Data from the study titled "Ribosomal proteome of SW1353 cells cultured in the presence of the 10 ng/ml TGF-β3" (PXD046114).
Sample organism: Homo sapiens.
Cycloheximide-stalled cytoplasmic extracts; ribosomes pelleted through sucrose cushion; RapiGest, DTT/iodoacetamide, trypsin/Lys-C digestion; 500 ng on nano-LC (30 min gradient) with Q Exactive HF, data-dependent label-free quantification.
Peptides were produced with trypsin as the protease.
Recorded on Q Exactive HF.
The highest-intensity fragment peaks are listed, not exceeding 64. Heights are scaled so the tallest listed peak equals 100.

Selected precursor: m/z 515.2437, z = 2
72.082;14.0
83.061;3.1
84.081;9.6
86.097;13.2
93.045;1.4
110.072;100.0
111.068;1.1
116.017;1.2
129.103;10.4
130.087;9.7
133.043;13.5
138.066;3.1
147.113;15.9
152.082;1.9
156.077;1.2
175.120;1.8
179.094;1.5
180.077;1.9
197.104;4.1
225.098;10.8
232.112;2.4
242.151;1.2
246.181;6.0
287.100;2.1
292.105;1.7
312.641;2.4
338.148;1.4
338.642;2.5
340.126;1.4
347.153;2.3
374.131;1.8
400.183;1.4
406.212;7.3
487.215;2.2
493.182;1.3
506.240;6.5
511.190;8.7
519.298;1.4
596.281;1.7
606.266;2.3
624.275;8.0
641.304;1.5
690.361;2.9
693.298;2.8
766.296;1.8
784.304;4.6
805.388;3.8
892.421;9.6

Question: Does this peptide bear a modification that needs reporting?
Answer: Yes, this peptide carries carbamidomethylation on C7.

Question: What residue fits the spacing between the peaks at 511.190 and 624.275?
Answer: Here the gap is 113.085, a match for leucine or isoleucine (L/I) with its residue mass of 113.084.

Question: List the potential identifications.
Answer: HSDGNLC(+57.02)VK 0.99

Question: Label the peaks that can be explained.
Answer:
- immonium V, 72.082
- immonium K-NH3, 84.081
- immonium L/I, 86.097
- immonium H, 110.072
- y1-H2O, 129.103
- y1-NH3, 130.087
- immonium C(cam), 133.043
- y1, 147.113
- a2, 197.104
- b2, 225.098
- y2, 246.181
- internal-DGN, 287.100
- b6 2+, 312.641
- b3, 340.126
- internal-SDGN, 374.131
- internal-DGNL, 400.183
- y3, 406.212
- b5-H2O, 493.182
- prec-H2O 2+, 506.240
- b5, 511.190
- y4, 519.298
- a6, 596.281
- b6-H2O, 606.266
- b6, 624.275
- y6, 690.361
- b7-H2O, 766.296
- b7, 784.304
- y7, 805.388
- y8, 892.421

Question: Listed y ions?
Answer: y1, y2, y3, y4, y6, y7 and y8.

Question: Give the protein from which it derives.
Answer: Signal recognition particle 9 kDa protein (SRP9, P49458), residues 33 to 41.